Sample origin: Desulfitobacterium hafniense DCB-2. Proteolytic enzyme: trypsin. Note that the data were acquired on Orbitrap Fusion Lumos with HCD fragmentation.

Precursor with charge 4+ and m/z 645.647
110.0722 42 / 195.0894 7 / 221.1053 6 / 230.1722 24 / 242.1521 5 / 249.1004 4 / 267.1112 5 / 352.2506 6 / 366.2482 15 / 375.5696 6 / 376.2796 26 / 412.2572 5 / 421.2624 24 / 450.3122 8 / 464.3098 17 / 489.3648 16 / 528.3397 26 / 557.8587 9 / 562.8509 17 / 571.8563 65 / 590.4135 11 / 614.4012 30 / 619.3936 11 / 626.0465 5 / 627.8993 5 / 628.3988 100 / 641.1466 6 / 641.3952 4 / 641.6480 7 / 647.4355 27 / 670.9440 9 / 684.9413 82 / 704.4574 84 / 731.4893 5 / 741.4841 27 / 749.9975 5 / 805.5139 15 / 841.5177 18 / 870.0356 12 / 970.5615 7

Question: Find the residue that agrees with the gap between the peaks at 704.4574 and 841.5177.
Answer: The separation is 137.0603, consistent with histidine (H) at residue mass 137.0589.

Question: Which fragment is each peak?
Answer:
imm. H 110.0722
HG internal 195.0894
whole tag 230.1722
IQ internal 242.1521
EH-18 internal 249.1004
EH internal 267.1112
b3^2 366.2482
y1 376.2796
y6-18^2 412.2572
y6^2 421.2624
b5^2 464.3098
y2 489.3648
b6^2 528.3397
b7-18^2 562.8509
b7^2 571.8563
y3 590.4135
b8-18^2 619.3936
b13^3 626.0465
b8^2 628.3988
prec-18^4 641.1466
prec-17^4 641.3952
prec-17^4 13C 641.6480
y4 647.4355
b9^2 684.9413
y5 704.4574
b3 731.4893
b10^2 741.4841
b11^2 805.5139
y6 841.5177
b12^2 870.0356
y7 970.5615

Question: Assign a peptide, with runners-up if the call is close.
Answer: (tmt)-SGK(tmt)PVQSLIIQEHGGTLK(tmt) (firm, 99%)

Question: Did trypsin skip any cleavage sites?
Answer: There are none.

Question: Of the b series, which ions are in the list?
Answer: b3, b5, b6, b7, b8, b9, b10, b11, b12 and b13.

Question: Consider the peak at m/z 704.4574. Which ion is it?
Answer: m/z 704.4574 is identified as y5, representing the last 5 residues (GGTLK), charge 1+.

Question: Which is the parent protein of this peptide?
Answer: Altronate dehydratase (Dhaf_3275, B8G2E3), residues 99 to 116.